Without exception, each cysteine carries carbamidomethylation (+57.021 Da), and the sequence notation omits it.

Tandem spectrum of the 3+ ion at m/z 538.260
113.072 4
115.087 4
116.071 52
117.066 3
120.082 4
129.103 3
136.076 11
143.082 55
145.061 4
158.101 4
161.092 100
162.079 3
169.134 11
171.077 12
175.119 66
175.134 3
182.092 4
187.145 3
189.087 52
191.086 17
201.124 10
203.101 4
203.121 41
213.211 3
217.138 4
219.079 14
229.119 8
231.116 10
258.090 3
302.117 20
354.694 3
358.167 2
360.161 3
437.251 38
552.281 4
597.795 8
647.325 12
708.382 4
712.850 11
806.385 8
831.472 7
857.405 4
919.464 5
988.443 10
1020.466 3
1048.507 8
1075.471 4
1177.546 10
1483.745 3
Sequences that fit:
1. TSMVEELDRDYVR	0.99
Modifications: none
Molecular formula: C67H109N19O25S
Explained intensity: 70%
What each peak is:
- imm Y, 136.076
- a2, 161.092
- b2-18, 171.077
- y1, 175.119
- b2, 189.087
- internal-SM-28, 191.086
- internal-VE-28, 201.124
- internal-MV-28, 203.121
- internal-SM, 219.079
- internal-VE, 229.119
- internal-MV, 231.116
- b3-18, 302.117
- y5^2, 354.694
- internal-MVE, 360.161
- y3, 437.251
- y4, 552.281
- y9^2, 597.795
- y10^2, 647.325
- y5, 708.382
- y11^2, 712.850
- y6-17, 806.385
- y7-17, 919.464
- y8-17, 1048.507
- y9-17, 1177.546

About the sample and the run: The sample originates from Microbacterium sp. Protein digestion was performed with trypsin. Run on Q Exactive HF.